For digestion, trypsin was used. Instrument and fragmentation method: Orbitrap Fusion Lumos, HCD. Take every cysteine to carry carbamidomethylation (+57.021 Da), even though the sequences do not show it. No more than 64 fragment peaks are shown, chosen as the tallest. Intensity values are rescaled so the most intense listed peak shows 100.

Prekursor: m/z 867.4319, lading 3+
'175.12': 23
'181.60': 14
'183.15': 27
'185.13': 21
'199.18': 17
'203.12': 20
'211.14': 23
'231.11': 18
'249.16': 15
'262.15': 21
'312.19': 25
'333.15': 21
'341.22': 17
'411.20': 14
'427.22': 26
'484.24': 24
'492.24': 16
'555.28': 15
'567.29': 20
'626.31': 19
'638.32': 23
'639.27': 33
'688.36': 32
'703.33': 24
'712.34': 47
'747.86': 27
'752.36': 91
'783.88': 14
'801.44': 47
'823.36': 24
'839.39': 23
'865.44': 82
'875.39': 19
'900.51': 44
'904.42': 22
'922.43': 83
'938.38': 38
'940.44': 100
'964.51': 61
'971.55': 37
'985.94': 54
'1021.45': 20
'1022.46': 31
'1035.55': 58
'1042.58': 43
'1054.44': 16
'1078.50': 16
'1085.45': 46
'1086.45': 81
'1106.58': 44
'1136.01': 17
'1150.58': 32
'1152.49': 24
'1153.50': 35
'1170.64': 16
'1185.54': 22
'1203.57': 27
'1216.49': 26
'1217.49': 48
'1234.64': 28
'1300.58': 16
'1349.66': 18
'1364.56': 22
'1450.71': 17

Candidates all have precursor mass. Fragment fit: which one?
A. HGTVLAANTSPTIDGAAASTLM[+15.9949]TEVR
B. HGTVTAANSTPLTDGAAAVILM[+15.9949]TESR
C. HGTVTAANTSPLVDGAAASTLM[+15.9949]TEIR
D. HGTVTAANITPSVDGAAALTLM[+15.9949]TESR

Answer B: HGTVTAANSTPLTDGAAAVILM[+15.9949]TESR. Count the b and y ions that match: 4 for A, 20 for B, 8 for C and 11 for D.

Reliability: very high, 99%
Assigned peaks:
- 175.12: y1
- 262.15: y2
- 492.24: y4
- 639.27: y5
- 865.44: y7
- 964.51: y8
- 1035.55: y9
- 1106.58: y10
- 1234.64: y12
- 1349.66: y13
- 1450.71: y14
- 567.29: b6
- 638.32: b7
- 752.36: b8
- 839.39: b9
- 940.44: b10
- 1150.58: b12
- 626.31: b13++
- 712.34: b15++
- 747.86: b16++
- 688.36: y6-CH4SO
- 801.44: y7-CH4SO
- 900.51: y8-CH4SO
- 971.55: y9-CH4SO
- 1042.58: y10-CH4SO
- 1170.64: y12-CH4SO
- 411.20: b9-H2O++
- 922.43: b10-H2O
- 703.33: b15-H2O++
- 183.15: internal PL-CO
- 211.14: internal PL
- 312.19: internal TPL
- 427.22: internal PLTD
- 484.24: internal PLTDG
- 555.28: internal PLTDGA